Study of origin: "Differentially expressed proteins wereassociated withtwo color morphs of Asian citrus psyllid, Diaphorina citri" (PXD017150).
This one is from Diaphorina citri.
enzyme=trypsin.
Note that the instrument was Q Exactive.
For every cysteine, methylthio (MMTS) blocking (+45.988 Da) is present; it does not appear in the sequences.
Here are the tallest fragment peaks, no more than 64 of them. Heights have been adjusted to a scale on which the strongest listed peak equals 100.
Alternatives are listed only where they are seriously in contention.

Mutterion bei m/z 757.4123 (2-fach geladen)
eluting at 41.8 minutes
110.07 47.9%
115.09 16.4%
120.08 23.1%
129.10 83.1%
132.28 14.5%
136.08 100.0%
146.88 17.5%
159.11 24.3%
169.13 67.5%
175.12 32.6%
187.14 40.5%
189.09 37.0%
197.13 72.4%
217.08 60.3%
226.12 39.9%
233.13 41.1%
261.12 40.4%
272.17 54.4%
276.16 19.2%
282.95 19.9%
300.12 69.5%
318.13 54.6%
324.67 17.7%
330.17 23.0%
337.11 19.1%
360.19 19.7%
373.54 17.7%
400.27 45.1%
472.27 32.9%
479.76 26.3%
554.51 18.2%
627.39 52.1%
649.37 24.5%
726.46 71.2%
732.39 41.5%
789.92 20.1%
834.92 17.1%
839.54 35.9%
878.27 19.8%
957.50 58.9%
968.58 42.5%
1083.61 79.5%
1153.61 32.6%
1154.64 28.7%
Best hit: SETIDEIVNIKPR
Est. probability: 0.99
Lower-ranked matches: none found
Error: -3.1 ppm
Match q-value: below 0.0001
Organism: Diaphorina citri
Residues the ladder does not order: S1-E2, N9-I10
Fragment ions: 175.12 y1 | 189.09 a2 | 217.08 b2 | 272.17 y2 | 300.12 b3-18 | 318.13 b3 | 400.27 y3 | 627.39 y5 | 649.37 y11^2+ | 726.46 y6 | 839.54 y7 | 968.58 y8 | 1083.61 y9